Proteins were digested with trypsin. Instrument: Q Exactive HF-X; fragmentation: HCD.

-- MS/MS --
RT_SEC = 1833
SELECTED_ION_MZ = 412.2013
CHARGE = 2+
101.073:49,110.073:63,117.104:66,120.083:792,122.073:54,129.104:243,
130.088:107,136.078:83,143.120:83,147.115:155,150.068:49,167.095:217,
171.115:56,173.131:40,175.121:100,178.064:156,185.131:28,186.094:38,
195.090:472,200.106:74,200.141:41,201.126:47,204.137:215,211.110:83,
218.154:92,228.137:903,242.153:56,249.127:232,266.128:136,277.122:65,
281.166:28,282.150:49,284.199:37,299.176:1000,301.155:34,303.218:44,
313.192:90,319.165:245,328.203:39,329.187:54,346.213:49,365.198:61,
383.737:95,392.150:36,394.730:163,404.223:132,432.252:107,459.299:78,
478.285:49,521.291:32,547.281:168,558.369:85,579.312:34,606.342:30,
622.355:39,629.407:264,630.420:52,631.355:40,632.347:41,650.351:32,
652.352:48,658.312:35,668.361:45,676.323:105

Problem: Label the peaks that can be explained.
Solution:
147.115	y1
204.137	y2
319.165	y3
432.252	y4
547.281	y5
676.323	y6
277.122	b2
392.150	b3
129.104	y1-H2O
130.088	y1-NH3
301.155	y3-H2O
658.312	y6-H2O
249.127	a2
120.083	immonium F

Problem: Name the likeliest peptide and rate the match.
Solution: FEDIDGK [0.99]
Probable second peptide in the scan: RFFGAAR (2+), giving y1 175.121, y5 521.291, b5 579.312, b6 650.351, y6 668.361